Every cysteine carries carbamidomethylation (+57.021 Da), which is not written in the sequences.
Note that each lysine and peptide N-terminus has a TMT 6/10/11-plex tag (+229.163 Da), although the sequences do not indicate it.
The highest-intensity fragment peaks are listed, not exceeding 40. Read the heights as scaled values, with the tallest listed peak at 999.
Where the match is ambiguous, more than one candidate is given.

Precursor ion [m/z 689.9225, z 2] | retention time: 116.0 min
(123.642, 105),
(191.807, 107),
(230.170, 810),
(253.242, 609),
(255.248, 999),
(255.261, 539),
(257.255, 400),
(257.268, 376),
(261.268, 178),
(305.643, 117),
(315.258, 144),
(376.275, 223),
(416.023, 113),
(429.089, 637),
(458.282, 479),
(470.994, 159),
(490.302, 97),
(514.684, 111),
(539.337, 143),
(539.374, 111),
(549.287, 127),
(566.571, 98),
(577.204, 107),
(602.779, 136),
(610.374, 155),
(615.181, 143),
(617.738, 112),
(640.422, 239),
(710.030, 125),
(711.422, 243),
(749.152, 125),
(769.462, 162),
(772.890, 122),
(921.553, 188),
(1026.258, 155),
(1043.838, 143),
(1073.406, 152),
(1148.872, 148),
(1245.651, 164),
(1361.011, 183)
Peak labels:
| m/z | ion |
|---|---|
| 230.170 | tag ion |
| 315.258 | a1 |
| 376.275 | y1 |
| 458.282 | b2 |
| 539.337 | y2 |
| 610.374 | y3 |
| 711.422 | y4 |
| 769.462 | b5 |
| 921.553 | y6 |
Plausible peptides:
- LDPITAYK	almost certain
Elemental formula: C59[13C]8H109N11[15N]2O17 | Calculated monoisotopic mass: 1377.8273 Da | Precursor mass error: +2.2 ppm | Bonds covered: 5 of 7 | Protein: FinTRIM family, member 82 (A0A3Q2D7F3) | Location: 407-414

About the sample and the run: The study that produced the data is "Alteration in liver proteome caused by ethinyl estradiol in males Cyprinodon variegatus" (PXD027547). Sample species: Cyprinodon variegatus. Sample conditions: run type: fraction series; material: liver; sex: male; TMT mix: 5 ethinyl estradiol 100 ng/L pools and 5 solvent control (DMSO) pools; time: 7 days exposure. Proteolysis: trypsin. The peptides were measured on LTQ Orbitrap Elite.